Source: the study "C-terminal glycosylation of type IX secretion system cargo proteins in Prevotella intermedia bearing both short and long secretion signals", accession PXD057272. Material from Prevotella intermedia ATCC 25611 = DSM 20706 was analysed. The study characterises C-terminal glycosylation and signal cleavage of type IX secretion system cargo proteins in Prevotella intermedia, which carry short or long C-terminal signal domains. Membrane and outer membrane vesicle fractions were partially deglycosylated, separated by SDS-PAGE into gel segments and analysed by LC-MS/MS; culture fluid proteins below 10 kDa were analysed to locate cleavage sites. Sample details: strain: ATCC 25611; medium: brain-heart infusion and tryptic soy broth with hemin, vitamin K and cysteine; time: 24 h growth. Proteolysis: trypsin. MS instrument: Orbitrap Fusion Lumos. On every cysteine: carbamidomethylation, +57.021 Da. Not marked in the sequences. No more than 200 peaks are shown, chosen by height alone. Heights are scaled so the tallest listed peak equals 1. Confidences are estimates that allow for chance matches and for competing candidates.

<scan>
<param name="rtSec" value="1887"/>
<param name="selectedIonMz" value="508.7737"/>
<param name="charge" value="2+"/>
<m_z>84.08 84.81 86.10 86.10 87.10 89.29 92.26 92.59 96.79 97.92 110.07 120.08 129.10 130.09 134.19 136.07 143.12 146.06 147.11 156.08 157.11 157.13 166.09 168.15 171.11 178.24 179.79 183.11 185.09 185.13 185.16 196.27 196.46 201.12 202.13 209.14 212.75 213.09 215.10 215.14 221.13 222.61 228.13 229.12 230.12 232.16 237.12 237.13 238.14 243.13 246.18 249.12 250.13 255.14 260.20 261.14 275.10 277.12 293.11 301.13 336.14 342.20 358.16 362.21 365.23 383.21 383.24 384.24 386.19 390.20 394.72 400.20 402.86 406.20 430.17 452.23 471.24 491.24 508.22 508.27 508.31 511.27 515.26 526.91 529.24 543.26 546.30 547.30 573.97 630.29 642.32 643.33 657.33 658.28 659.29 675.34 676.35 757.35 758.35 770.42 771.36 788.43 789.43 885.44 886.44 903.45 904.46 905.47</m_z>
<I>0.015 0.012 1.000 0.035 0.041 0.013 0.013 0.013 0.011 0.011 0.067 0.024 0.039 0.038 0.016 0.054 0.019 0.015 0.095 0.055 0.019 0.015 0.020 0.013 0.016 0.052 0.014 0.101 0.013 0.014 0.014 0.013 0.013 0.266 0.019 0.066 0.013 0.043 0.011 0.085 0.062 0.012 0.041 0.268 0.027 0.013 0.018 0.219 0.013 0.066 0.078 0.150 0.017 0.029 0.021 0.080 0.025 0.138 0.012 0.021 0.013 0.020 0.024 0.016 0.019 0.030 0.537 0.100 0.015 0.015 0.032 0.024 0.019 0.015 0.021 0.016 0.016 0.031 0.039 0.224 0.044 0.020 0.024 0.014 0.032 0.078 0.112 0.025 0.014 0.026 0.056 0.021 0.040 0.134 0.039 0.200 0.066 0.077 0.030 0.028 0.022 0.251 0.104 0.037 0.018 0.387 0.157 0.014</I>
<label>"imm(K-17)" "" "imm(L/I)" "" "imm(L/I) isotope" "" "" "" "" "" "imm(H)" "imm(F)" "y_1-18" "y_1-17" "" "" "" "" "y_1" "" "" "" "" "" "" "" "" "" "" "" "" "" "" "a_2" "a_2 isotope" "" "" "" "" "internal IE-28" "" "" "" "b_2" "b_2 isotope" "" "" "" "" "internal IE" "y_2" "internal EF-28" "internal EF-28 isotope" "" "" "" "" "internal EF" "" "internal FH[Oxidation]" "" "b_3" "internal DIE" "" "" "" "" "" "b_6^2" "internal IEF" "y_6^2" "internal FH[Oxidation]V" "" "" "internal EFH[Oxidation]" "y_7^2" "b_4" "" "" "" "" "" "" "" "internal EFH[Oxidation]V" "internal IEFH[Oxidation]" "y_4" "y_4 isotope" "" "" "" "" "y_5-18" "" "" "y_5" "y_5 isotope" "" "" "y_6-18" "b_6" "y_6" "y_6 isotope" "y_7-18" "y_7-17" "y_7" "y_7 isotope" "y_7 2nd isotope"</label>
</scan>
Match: IDIEFH[Oxidation]VK (less likely)